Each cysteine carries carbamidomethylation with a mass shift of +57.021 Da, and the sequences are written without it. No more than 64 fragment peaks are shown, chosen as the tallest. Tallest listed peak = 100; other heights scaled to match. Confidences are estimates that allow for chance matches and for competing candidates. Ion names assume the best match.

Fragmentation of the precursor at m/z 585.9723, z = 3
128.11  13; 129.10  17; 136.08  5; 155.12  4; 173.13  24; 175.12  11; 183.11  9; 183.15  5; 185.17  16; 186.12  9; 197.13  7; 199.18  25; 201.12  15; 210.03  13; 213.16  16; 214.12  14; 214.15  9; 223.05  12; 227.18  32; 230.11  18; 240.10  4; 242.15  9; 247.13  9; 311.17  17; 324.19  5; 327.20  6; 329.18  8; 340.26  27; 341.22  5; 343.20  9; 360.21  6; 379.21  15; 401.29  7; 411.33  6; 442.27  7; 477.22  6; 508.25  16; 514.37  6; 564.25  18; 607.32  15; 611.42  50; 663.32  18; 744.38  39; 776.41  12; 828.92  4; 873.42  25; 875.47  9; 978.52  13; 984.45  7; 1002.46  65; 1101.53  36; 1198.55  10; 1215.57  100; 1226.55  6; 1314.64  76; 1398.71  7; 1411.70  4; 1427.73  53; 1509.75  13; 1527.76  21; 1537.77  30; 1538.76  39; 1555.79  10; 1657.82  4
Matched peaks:
- 175.12: y1 +R
- 379.21: y3 +GF
- 508.25: y4 +E
- 607.32: y5 +V
- 744.38: y6 +H
- 873.42: y7 +E
- 1002.46: y8 +E
- 1101.53: y9 +V
- 1215.57: y10 +N
- 1314.64: y11 +V
- 1427.73: y12 +L
- 1555.79: y13 +Q
- 828.92: y14²⁺ +T
- 201.12: b2 +VT
- 329.18: b3 +Q
- 442.27: b4 +L
- 984.45: y8-H2O
- 1198.55: y10-NH3
- 1537.77: y13-H2O
- 1538.76: y13-NH3
- 183.11: b2-H2O
- 311.17: b3-H2O
- 173.13: a2
- 185.17: internal LV-CO
- 186.12: internal VN-CO
- 213.16: internal LV
- 214.12: internal VN
- 214.15: internal QL-CO
- 230.11: internal TQ
- 242.15: internal QL
- 327.20: internal LVN
- 341.22: internal QLV
- 343.20: internal TQL
Best hit: VTQLVNVEEHVEGFR (prob. 0.99)
Chemical formula: C77H122N22O25
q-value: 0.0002

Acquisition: The sample was digested using trypsin. Data acquired on Q Exactive Plus.